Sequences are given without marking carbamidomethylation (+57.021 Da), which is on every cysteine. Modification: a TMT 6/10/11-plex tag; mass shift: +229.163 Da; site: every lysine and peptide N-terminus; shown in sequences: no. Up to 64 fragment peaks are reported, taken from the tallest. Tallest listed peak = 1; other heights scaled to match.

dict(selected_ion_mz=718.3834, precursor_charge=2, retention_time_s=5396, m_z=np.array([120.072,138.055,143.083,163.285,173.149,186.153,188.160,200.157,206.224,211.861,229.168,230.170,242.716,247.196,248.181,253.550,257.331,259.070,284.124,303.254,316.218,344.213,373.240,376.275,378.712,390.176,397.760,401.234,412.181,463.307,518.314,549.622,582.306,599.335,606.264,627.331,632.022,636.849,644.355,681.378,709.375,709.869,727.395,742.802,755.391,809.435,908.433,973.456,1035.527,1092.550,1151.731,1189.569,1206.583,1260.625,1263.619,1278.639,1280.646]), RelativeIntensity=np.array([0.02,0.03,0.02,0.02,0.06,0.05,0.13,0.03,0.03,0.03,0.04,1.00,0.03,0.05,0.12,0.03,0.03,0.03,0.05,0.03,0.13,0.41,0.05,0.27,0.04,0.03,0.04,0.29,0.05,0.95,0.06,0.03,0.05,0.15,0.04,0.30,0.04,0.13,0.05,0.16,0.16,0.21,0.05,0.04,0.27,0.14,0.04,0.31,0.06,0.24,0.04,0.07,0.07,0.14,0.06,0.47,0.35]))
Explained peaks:
376.275  y1 +K
463.307  y2 +S
681.378  y3 +W(+31.99)
809.435  y4 +Q
1035.527  y6 +PE
1092.550  y7 +G
344.213  b1 +N
401.234  b2 +G
627.331  b4 +PE
755.391  b5 +Q
973.456  b6 +W(+31.99)
316.218  a1
373.240  a2
599.335  a4
727.395  a5
709.375  p-H2O²⁺
709.869  p-NH3²⁺
284.124  internal GPE
412.181  internal GPEQ
230.170  intact tag
Assignment: NGPEQW(+31.99)SK, 90%
Mods: dioxidation on W6 | Elemental formula: C57[13C]8H100N14[15N]2O20 | Calculated monoisotopic mass: 1434.7509 Da | Matched intensity: 67% | Taxon: Homo sapiens | Measured neutral mass: 1434.752 Da

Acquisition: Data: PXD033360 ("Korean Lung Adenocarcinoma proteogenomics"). The origin of the sample is Homo sapiens. Conditions of this sample: material: lung tissue; clinical group: never-smoker lung adenocarcinoma without EGFR or ALK alteration; extract: tryptic peptides, high-pH reversed-phase fraction, global proteome; fraction: 8. Cleavage enzyme: trypsin. Precursors were fragmented using HCD; instrument: Q Exactive.